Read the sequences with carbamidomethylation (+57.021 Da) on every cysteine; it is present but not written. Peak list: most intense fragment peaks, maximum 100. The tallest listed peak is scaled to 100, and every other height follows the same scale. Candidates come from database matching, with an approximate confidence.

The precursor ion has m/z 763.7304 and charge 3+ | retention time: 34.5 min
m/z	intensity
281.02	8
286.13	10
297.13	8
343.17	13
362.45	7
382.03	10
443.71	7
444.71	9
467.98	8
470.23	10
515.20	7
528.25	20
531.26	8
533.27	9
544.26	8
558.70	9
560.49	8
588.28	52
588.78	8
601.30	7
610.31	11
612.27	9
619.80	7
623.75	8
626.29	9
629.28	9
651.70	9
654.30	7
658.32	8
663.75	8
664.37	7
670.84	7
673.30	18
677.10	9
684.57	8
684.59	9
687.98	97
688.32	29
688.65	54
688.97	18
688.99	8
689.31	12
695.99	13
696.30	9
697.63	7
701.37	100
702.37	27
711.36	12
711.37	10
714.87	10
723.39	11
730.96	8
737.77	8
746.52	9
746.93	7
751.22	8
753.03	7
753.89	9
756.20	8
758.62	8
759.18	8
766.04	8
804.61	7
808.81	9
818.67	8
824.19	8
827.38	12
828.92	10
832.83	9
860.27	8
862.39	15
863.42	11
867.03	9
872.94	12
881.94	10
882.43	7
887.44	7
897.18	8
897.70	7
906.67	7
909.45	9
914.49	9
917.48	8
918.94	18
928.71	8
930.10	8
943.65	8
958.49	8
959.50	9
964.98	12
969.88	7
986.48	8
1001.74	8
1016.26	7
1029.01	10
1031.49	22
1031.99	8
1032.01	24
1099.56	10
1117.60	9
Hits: {"TIQGQPYVANTTTNVIGQEVR": "confident, 99%"}
Modified residues: none; Elemental formula: C98H161N29O34; Theoretical neutral mass: 2288.1761 Da; Precursor mass error: -2.9 ppm; Share of listed intensity explained: 29%; Bond coverage: 10 of 20; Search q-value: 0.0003; Order not fixed by the main ion series: T1-Q3, G4-Q5, Y7-V8, N10-T11, N14-V15, Q18-R21
Assignments: 701.37: y6, 687.98: b13^2, 588.28: y5, 702.37: y6 isotope, 528.25: b5, 343.17: b3, 558.70: y10^2, 914.49: y8, 832.83: y15^2, 958.49: b9, 531.26: y4, 887.44: b8

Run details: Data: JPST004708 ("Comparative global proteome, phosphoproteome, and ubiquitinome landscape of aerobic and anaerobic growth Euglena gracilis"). Species of origin: Euglena gracilis. Guanidine lysis, reduction/alkylation, methanol/chloroform precipitation, Trypsin/Lys-C digestion; K-epsilon-GG peptide immunoaffinity enrichment; nanoElute 2 LC with timsTOF HT, 60 min DDA, FragPipe search. Recorded for this sample: strain: NIES-48; material: cells; treatment: anaerobic (sealed, dark, no shaking, 2 days); medium: nitrogen-free modified Cramer-Myers medium pH 3.5; extract: K-epsilon-GG ubiquitin remnant peptide enrichment; method: timsTOF HT, 60 min gradient, DDA. Protease: trypsin. Fragment masses are of low resolution, good to about 0.5 m/z.